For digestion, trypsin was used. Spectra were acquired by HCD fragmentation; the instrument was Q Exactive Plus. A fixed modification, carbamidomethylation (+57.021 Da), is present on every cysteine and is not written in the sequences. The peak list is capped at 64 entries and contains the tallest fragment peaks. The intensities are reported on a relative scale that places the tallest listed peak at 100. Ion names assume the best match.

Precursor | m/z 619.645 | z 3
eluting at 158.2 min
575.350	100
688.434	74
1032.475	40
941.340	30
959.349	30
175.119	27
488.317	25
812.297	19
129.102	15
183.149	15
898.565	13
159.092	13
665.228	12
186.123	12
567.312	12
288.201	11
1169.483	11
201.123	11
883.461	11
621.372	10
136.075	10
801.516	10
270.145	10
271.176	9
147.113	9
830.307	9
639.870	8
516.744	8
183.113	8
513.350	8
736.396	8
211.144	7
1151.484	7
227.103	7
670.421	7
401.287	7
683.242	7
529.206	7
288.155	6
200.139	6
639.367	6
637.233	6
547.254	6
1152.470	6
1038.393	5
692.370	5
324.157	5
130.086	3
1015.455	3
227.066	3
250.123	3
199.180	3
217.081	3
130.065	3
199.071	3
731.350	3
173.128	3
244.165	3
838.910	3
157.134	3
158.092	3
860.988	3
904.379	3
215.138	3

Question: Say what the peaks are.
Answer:
mz,ion
175.119,y1 +R
288.201,y2 +L
401.287,y3 +L
488.317,y4 +S
575.350,y5 +S
688.434,y6 +L
801.516,y7 +L
898.565,y8 +P
683.242,b5
830.307,b6 +F
959.349,b7 +E
1169.483,b9 +PL
158.092,y1-NH3
271.176,y2-NH3
670.421,y6-H2O
227.066,b2-H2O
665.228,b5-H2O
812.297,b6-H2O
941.340,b7-H2O
1038.393,b8-H2O
1151.484,b9-H2O
217.081,a2
173.128,LS-CO internal
183.113,LS-H2O internal
183.149,PL-CO internal
201.123,LS internal
211.144,PL internal
227.103,EP internal
270.145,LSS-H2O internal
288.155,LSS internal
529.206,DHFE internal
159.092,imm W

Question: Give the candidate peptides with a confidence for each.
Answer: EDWDHFEPLLSSLLR
Match probability: 99%

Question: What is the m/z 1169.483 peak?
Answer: Ion b9 is the peak at m/z 1169.483: the first 9 residues (EDWDHFEPL), charge 1+.

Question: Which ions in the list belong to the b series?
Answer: b5, b6, b7 and b9.